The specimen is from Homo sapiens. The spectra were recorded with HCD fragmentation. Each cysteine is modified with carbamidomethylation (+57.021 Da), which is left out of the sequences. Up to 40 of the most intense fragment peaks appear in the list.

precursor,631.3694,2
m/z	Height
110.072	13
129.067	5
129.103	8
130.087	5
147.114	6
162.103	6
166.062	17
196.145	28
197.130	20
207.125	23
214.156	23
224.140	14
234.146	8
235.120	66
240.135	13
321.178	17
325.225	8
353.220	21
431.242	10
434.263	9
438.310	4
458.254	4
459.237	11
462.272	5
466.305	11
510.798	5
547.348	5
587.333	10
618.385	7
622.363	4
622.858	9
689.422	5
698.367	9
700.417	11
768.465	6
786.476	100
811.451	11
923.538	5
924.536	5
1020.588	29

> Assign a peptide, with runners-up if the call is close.
QLPHPAALISSK (0.99)

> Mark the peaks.
110.07 Imm-H | 129.10 y1-H2O | 130.09 y1-NH3 | 147.11 y1 | 207.13 internal-PH-CO | 214.16 a2 | 224.14 b2-H2O | 234.15 y2 | 235.12 internal-PH | 240.14 internal-PAA | 321.18 y3 | 353.22 internal-PAAL | 434.26 y4 | 458.25 b4-H2O | 459.24 b4-NH3 | 462.27 y9^2 | 466.31 internal-PAALI | 510.80 y10^2 | 547.35 y5 | 587.33 internal-PHPAAL | 618.39 y6 | 622.36 prec-H2O^2 | 622.86 prec-NH3^2 | 689.42 y7 | 698.37 b7-NH3 | 768.47 y8-H2O | 786.48 y8 | 811.45 b8-NH3 | 923.54 y9 | 924.54 b9-NH3 | 1020.59 y10

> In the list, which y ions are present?
y1, y2, y3, y4, y5, y6, y7, y8, y9 and y10.